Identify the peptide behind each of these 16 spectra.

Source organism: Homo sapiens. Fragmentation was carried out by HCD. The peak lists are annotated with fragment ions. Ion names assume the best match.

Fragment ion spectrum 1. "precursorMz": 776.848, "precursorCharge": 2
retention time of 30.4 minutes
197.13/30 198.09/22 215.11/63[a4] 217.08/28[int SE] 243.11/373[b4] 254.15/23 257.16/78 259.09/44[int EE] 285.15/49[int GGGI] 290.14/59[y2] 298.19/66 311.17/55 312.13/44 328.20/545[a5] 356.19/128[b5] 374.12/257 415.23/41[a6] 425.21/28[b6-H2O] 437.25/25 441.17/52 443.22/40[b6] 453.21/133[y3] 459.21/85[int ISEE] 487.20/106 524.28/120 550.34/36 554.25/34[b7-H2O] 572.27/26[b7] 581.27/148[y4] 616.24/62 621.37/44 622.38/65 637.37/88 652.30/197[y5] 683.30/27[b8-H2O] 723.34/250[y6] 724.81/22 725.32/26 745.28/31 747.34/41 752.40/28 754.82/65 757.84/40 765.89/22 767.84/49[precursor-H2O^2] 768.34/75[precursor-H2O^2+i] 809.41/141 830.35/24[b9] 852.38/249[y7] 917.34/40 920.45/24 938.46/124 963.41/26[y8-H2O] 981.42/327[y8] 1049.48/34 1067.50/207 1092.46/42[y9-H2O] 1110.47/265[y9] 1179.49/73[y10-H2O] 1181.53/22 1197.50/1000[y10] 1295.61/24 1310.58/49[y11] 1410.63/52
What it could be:
#1 AGGGISEEEAAQYDR, 99%
Molecular formula: C63H97N19O27
Theoretical neutral mass: 1551.6801 Da
Share of listed intensity explained: 68%
Order not fixed by the main ion series: A1-G4, D14-R15

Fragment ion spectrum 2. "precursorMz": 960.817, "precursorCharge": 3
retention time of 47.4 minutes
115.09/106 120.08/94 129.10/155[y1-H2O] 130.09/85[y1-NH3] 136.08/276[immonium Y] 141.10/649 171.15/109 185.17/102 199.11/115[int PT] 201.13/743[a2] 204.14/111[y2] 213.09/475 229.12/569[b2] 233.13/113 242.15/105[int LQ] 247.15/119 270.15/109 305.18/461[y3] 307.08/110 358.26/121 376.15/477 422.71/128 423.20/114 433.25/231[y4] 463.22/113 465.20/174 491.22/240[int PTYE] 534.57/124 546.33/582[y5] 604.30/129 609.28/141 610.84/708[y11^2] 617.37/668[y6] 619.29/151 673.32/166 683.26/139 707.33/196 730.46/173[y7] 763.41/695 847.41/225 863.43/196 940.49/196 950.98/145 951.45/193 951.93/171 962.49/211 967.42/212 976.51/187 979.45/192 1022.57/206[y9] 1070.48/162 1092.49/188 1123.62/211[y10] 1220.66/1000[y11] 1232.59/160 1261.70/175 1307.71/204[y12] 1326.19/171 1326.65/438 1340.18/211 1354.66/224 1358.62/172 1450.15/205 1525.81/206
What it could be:
#1 VEPANKYPQC(+57.02)LC(+57.02)LSPTYELALQTGK, 90%
Molecular formula: C127H202N32O40S2
Theoretical neutral mass: 2879.4198 Da
Share of listed intensity explained: 43%
Order not fixed by the main ion series: V1-E2, P3-L13, Y17-E18, G24-K25

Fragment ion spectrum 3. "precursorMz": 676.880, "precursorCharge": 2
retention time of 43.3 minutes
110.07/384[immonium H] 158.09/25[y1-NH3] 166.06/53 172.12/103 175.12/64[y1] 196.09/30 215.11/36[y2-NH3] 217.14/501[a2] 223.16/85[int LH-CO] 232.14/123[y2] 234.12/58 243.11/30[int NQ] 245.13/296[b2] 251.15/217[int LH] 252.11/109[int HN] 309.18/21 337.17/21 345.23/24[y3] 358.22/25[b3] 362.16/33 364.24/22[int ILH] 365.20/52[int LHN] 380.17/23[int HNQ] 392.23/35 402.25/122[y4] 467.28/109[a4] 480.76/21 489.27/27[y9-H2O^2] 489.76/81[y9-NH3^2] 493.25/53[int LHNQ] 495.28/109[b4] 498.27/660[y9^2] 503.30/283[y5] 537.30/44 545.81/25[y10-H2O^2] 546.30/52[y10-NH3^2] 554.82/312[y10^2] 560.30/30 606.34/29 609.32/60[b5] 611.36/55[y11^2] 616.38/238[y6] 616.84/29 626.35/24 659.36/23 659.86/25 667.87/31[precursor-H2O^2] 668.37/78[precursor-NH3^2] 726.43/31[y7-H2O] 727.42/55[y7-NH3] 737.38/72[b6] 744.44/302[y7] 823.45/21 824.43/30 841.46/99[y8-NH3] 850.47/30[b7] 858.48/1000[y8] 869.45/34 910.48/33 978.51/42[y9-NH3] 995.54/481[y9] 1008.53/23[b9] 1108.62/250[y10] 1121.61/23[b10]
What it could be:
#1 MILHNQITGIGR, 99%
Molecular formula: C58H101N19O16S
Theoretical neutral mass: 1351.7394 Da
Share of listed intensity explained: 91%
Order not fixed by the main ion series: none

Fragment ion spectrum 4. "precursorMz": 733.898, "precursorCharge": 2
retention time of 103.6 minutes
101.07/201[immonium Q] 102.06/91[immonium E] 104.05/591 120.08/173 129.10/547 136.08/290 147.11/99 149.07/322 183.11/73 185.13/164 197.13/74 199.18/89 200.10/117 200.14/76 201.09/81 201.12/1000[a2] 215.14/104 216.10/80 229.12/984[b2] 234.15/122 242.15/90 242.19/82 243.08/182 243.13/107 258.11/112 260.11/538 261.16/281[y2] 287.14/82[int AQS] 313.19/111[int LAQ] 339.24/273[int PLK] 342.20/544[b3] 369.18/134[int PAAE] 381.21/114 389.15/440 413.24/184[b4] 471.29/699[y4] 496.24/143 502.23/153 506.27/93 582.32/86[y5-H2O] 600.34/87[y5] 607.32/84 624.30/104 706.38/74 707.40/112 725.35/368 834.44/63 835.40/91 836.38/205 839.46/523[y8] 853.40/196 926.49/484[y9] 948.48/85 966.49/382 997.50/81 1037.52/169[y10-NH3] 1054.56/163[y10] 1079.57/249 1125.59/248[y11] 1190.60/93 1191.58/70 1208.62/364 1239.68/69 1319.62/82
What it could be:
#1 DILAQSPAAEPLKN, 99%
Molecular formula: C64H107N17O22
Theoretical neutral mass: 1465.7777 Da
Share of listed intensity explained: 45%
Order not fixed by the main ion series: D1-I2, P7-A9, P11-L12, K13-N14

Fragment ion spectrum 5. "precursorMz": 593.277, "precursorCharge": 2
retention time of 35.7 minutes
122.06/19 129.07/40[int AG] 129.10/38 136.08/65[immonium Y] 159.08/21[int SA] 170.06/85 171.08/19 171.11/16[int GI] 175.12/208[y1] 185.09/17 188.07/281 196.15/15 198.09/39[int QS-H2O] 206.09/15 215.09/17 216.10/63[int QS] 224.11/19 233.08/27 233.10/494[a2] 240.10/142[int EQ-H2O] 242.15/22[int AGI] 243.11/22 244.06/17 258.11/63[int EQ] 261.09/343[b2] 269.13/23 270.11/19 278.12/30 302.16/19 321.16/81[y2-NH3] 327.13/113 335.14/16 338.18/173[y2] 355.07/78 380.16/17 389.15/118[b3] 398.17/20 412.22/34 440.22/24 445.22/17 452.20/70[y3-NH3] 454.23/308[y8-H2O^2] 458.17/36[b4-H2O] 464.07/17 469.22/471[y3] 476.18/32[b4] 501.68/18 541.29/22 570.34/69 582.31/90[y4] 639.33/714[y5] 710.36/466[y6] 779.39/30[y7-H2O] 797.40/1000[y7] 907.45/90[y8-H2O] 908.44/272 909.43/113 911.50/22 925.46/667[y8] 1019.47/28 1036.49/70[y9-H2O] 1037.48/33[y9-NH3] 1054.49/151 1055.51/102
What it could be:
#1 MEQSAGIMYR, 99%
Molecular formula: C49H80N14O16S2
Theoretical neutral mass: 1184.5318 Da
Share of listed intensity explained: 77%
Order not fixed by the main ion series: M1-E2

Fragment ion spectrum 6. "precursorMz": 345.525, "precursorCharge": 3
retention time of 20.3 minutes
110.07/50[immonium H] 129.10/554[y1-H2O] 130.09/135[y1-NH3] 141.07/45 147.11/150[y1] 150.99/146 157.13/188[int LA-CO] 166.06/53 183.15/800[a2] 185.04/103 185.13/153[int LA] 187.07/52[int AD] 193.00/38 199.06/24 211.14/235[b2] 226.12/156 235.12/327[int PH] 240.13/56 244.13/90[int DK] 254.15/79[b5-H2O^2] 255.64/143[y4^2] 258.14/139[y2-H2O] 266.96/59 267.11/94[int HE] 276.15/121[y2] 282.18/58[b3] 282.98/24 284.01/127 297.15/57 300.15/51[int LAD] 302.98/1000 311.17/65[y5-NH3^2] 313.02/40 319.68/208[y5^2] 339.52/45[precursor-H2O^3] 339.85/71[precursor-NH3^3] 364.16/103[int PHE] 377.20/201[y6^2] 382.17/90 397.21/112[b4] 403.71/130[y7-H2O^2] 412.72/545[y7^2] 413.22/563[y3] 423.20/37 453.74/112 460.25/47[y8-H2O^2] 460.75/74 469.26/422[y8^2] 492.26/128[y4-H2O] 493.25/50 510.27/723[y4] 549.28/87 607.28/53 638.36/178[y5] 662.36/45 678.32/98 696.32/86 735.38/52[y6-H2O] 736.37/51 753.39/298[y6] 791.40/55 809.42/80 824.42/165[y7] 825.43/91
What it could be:
#1 PLADKPHEK, 99%
Molecular formula: C46H75N13O14
Theoretical neutral mass: 1033.5556 Da
Share of listed intensity explained: 72%
Order not fixed by the main ion series: none

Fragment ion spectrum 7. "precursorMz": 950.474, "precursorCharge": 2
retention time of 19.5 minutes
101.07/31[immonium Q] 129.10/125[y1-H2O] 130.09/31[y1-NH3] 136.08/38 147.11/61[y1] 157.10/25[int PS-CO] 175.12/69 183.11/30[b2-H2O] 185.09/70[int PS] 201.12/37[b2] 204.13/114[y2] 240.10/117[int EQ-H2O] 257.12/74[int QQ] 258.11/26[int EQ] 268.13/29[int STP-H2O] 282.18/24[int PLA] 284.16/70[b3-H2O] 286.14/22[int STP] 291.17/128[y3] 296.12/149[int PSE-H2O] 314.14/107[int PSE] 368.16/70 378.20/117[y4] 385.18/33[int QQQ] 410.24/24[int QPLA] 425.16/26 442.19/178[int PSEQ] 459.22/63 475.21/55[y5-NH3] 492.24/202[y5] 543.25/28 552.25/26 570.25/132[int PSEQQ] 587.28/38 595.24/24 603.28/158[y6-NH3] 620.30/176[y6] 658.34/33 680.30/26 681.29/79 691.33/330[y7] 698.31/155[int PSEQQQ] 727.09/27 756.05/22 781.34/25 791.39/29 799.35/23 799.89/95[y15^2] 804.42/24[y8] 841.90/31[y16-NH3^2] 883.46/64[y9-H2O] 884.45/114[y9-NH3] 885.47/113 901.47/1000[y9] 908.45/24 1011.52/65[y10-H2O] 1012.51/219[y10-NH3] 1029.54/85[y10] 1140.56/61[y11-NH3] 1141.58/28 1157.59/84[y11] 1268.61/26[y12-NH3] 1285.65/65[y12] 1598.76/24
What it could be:
#1 ISTPSEQQQPLAQNSSGK, 99%
Molecular formula: C78H130N24O31
Theoretical neutral mass: 1898.9334 Da
Share of listed intensity explained: 85%
Order not fixed by the main ion series: I1-S2, P4-E6

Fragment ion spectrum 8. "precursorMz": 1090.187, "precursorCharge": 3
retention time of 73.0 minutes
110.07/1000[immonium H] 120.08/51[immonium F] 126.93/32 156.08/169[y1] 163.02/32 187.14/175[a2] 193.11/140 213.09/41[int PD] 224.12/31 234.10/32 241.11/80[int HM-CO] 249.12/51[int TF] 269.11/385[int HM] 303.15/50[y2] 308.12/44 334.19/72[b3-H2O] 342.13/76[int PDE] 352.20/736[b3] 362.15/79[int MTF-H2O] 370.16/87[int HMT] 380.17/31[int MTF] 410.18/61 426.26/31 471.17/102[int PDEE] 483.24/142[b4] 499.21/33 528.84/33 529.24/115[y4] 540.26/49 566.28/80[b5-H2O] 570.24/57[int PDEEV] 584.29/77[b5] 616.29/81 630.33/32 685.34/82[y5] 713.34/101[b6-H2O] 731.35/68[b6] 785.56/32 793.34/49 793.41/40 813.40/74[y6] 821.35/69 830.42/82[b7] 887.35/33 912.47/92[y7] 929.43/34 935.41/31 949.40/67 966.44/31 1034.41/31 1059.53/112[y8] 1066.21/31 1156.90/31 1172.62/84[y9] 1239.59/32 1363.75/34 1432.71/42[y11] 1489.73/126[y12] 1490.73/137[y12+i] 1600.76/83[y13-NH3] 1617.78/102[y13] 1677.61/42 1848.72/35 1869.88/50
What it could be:
#1 TIHMTFVPDEEVGGHQGMELFVQRPEFH picked at isotope +1, 90%
Molecular formula: C146H215N39O43S2
Theoretical neutral mass: 3266.5277 Da
Share of listed intensity explained: 79%
Order not fixed by the main ion series: T1-H3, P8-H15, M18-E19, P25-E26

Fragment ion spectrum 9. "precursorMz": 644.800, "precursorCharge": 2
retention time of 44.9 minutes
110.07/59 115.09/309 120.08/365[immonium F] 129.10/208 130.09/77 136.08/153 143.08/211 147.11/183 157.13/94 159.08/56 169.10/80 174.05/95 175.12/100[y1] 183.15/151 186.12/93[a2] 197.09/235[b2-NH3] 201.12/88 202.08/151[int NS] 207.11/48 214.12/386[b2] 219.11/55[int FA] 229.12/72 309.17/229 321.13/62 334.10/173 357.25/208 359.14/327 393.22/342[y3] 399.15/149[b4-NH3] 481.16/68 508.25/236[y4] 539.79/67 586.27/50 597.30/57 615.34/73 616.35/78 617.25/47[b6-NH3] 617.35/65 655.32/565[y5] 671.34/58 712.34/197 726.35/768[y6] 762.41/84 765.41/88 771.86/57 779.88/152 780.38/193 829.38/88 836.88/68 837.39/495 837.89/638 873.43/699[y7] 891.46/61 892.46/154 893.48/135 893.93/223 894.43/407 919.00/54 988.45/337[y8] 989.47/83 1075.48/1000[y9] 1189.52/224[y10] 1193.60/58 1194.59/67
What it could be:
#1 VNSDFAFDFAR, 99%
Molecular formula: C59H81N15O18
Theoretical neutral mass: 1287.5884 Da
Share of listed intensity explained: 46%
Order not fixed by the main ion series: F9-A10

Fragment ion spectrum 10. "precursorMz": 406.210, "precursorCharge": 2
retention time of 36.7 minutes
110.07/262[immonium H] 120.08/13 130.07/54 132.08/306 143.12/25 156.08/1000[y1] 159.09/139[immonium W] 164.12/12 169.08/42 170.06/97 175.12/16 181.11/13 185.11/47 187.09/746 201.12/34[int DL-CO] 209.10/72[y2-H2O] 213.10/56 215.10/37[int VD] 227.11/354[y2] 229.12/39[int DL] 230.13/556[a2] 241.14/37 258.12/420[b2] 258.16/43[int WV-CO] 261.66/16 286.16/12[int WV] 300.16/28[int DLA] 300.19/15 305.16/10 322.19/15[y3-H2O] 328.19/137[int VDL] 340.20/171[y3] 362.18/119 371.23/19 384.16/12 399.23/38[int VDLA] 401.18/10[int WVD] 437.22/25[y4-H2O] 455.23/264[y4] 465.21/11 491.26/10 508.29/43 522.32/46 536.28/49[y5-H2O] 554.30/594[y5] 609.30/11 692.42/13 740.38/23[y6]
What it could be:
#1 AWVDLAH, 99%
Molecular formula: C38H54N10O10
Theoretical neutral mass: 810.4024 Da
Share of listed intensity explained: 71%
Order not fixed by the main ion series: none

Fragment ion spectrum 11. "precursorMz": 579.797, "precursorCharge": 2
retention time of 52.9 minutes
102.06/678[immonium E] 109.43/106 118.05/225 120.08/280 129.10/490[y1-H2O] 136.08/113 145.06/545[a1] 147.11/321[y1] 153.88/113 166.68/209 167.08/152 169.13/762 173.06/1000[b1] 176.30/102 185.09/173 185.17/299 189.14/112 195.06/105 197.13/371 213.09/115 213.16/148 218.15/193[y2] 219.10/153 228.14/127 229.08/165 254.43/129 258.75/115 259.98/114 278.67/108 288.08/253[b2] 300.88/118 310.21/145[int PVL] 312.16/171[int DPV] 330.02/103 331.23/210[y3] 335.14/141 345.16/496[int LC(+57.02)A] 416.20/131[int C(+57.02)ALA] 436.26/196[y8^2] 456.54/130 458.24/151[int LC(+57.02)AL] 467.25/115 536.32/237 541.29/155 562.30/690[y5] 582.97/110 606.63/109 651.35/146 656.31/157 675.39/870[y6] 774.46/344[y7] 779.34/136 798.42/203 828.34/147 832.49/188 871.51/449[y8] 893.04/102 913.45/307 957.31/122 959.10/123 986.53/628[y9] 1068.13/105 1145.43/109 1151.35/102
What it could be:
#1 (+43.01)-EDPVLC(+57.02)ALAK, 99%
Molecular formula: C49H83N13O17S
Theoretical neutral mass: 1157.5751 Da
Share of listed intensity explained: 52%
Order not fixed by the main ion series: C6-A7

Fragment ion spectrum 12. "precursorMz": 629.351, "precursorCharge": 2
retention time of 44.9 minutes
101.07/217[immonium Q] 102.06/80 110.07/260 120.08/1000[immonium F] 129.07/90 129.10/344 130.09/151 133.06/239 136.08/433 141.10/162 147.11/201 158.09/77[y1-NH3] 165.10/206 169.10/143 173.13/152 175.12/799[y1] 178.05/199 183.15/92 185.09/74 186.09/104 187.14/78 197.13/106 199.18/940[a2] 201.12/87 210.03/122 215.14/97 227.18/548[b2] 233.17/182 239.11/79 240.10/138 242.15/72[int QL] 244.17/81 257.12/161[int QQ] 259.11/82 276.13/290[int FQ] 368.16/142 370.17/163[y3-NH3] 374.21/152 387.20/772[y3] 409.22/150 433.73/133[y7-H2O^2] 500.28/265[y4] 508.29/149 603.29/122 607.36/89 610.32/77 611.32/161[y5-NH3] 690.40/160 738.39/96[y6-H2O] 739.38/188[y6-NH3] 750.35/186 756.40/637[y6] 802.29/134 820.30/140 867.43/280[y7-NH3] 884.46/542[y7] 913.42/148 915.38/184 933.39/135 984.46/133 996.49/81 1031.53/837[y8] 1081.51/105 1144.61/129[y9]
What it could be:
#1 ILFQQQLPDR, 99%
Molecular formula: C57H92N16O16
Theoretical neutral mass: 1256.6877 Da
Share of listed intensity explained: 57%
Order not fixed by the main ion series: P8-D9

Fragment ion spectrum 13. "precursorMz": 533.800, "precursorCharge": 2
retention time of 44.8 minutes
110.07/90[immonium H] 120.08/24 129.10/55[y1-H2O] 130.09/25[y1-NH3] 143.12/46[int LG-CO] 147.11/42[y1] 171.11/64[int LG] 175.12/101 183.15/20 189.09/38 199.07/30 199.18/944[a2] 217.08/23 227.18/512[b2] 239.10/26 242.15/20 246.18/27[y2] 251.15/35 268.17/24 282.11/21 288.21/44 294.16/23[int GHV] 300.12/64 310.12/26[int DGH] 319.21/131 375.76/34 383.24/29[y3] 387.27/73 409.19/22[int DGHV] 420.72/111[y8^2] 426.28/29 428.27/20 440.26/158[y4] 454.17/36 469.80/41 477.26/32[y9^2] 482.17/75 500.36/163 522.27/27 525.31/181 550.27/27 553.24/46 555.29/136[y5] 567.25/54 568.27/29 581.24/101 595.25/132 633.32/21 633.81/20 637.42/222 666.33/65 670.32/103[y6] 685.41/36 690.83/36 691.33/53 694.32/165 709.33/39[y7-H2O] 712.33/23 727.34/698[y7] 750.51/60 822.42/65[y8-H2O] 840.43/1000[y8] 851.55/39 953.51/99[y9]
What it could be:
#1 LLLGDDGHVK, 90%
Molecular formula: C47H79N13O15
Theoretical neutral mass: 1065.5819 Da
Share of listed intensity explained: 64%
Order not fixed by the main ion series: none

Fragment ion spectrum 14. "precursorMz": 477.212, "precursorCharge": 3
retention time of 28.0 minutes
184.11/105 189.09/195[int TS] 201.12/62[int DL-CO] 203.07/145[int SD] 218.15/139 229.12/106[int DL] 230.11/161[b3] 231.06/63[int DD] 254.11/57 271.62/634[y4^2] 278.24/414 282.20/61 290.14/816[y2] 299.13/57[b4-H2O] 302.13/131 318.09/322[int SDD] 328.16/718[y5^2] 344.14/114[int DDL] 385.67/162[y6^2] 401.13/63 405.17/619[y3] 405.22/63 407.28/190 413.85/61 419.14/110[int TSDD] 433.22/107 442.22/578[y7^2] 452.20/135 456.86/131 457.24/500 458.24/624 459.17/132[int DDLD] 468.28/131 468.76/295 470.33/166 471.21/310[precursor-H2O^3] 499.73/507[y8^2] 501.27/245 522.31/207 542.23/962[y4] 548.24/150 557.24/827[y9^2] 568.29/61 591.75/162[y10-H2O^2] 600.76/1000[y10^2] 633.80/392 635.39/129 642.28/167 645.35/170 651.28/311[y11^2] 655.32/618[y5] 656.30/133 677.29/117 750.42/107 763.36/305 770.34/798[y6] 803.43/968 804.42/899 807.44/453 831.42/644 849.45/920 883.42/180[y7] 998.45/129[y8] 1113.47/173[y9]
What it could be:
#1 GATSDDLDLHDDR, 99%
Molecular formula: C56H88N18O26
Theoretical neutral mass: 1428.6117 Da
Share of listed intensity explained: 54%
Order not fixed by the main ion series: G1-A2, D12-R13

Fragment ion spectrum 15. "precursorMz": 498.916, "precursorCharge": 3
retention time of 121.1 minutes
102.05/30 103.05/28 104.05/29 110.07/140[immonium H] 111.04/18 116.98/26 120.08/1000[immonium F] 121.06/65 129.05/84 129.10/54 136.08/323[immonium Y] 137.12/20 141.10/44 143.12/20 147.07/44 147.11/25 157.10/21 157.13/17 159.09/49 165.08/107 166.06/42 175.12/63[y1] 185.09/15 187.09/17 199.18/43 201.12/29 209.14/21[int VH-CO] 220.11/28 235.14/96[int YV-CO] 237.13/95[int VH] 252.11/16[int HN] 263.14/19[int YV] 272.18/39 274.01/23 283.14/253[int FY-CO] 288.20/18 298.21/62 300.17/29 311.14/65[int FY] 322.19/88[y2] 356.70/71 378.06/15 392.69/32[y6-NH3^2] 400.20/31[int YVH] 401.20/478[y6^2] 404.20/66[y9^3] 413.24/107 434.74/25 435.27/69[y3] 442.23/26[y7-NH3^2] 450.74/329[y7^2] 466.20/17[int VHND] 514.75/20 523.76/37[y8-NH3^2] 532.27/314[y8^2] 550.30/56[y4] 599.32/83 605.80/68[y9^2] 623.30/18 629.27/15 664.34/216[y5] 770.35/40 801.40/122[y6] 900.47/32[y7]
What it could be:
#1 (+42.01)-NKFYVHNDIFR, 90%
Molecular formula: C70H99N19O18
Theoretical neutral mass: 1493.7415 Da
Share of listed intensity explained: 74%
Order not fixed by the main ion series: N1-K2

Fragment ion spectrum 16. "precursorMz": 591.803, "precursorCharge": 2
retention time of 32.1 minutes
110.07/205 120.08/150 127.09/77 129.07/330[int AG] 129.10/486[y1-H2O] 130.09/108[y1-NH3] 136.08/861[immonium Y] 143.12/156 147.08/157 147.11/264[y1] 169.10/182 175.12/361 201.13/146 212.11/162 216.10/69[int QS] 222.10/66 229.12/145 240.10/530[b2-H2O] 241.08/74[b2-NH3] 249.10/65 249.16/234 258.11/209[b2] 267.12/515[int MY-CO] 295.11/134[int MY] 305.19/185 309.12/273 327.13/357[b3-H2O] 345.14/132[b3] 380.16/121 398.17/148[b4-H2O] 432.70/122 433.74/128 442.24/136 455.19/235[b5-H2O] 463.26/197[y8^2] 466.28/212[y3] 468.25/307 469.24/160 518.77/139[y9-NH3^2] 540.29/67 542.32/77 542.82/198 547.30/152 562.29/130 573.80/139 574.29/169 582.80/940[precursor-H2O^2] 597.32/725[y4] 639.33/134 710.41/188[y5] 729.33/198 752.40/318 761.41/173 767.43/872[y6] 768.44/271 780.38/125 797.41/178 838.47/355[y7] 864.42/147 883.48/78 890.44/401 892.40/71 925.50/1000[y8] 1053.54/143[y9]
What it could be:
#1 EQSAGIMYRK, 99%
Molecular formula: C50H83N15O16S
Theoretical neutral mass: 1181.5863 Da
Share of listed intensity explained: 58%
Order not fixed by the main ion series: Y8-R9